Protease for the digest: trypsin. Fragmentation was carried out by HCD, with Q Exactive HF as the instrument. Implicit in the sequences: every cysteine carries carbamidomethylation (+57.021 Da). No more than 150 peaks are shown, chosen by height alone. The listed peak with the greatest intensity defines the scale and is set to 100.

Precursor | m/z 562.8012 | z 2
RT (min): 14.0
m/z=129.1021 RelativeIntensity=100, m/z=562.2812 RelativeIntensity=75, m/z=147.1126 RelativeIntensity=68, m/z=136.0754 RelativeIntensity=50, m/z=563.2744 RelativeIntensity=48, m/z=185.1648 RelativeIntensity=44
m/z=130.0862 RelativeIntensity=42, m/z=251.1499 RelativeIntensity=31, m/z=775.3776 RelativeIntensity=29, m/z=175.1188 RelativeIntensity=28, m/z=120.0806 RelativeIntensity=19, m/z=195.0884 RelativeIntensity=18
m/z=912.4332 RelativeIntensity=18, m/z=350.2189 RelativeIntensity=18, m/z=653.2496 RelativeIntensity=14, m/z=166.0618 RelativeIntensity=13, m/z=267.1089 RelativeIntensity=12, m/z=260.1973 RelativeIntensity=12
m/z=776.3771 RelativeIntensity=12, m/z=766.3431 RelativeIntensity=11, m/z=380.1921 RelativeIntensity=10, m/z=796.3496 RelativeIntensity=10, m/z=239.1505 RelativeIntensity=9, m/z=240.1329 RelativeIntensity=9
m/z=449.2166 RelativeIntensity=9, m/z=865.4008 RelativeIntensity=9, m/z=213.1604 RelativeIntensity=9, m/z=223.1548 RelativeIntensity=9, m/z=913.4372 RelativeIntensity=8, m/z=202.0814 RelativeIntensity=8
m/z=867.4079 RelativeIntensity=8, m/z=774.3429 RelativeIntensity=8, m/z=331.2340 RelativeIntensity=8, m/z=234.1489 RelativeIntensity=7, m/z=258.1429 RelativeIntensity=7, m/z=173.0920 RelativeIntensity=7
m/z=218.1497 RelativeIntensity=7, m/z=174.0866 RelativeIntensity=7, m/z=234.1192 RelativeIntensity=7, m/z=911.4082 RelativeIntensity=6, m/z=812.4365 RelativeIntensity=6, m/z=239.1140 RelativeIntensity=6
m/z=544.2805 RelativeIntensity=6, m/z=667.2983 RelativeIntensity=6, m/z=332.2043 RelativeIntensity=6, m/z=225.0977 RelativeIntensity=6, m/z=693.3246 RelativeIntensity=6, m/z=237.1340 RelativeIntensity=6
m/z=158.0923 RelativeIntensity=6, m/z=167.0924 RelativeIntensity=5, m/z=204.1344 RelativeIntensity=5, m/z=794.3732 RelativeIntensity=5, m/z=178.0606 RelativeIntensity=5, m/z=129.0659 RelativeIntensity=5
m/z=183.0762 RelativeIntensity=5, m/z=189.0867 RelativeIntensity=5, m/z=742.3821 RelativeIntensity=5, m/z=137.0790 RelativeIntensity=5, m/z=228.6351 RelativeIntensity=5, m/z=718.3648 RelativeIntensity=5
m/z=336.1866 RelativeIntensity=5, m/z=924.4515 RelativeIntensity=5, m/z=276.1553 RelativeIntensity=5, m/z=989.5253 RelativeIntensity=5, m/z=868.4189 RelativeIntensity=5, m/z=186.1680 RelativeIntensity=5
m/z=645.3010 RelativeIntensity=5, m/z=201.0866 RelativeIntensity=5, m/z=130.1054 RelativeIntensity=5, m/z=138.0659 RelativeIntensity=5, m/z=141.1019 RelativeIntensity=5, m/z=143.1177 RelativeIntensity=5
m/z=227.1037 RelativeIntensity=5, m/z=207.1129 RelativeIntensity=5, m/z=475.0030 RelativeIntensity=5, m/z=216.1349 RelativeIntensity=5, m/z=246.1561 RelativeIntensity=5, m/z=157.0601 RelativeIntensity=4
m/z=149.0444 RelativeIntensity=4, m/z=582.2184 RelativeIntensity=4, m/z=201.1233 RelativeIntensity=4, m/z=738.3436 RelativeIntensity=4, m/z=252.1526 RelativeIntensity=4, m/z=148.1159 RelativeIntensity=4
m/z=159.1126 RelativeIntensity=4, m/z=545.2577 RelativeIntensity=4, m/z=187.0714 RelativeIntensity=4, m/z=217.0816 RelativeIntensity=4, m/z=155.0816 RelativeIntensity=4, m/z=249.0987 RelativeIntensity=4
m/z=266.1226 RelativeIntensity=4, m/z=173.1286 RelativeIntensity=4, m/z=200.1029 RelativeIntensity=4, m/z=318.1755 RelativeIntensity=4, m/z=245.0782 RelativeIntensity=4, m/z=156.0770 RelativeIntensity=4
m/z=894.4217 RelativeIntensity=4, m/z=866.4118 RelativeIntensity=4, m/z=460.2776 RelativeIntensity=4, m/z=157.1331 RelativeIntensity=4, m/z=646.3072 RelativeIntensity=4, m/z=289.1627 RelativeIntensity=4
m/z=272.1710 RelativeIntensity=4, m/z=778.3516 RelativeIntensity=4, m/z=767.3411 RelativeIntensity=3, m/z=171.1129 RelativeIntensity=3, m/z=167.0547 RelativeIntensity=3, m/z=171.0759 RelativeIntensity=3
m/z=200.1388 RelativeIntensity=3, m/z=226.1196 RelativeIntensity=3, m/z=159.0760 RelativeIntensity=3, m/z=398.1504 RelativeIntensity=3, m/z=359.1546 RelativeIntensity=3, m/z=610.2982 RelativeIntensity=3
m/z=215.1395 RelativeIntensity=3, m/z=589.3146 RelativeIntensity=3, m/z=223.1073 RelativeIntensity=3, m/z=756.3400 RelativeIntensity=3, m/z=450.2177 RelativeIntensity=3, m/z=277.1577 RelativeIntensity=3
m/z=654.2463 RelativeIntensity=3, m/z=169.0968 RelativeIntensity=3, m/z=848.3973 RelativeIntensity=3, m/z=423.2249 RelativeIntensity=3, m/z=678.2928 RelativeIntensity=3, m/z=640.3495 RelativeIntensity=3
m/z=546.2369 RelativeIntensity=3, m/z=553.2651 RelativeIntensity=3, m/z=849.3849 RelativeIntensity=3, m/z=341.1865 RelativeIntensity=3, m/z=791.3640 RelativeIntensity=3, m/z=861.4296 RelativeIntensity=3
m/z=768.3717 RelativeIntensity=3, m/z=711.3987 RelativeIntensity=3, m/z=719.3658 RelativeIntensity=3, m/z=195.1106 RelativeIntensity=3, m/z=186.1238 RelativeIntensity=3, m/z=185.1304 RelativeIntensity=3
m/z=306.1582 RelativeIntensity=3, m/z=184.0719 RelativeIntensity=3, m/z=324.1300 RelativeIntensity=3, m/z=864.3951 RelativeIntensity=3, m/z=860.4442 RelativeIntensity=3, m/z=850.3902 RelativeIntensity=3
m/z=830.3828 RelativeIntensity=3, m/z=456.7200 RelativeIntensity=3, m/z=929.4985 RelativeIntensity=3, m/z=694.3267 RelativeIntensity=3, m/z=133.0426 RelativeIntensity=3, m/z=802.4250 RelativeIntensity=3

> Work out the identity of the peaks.
147.1126: y1 +K, 260.1973: y2 +L, 331.2340: y3 +A, 460.2776: y4 +E, 589.3146: y5 +E, 718.3648: y6 +E, 775.3776: y7 +G, 912.4332: y8 +H, 456.7200: y8(2+), 213.1604: b2 +LV, 350.2189: b3 +H, 794.3732: b7, 865.4008: b8 +A, 129.1021: y1-18, 130.0862: y1-17, 894.4217: y8-18, 332.2043: b3-18, 185.1648: a2, 324.1300: HGE internal, 130.1054: y1-18 M+1, 148.1159: y1 M+1, 186.1680: a2 M+1, 719.3658: y6 M+1, 776.3771: y7 M+1, 866.4118: b8 M+1, 913.4372: y8 M+1

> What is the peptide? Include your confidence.
- LVHGEEEALK: 0.99

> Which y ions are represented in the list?
y1, y2, y3, y4, y5, y6, y7 and y8.

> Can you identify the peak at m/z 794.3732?
m/z 794.3732 corresponds to b7, i.e. the first 7 residues (LVHGEEE), charge 1+.

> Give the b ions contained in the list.
b2, b3, b7 and b8.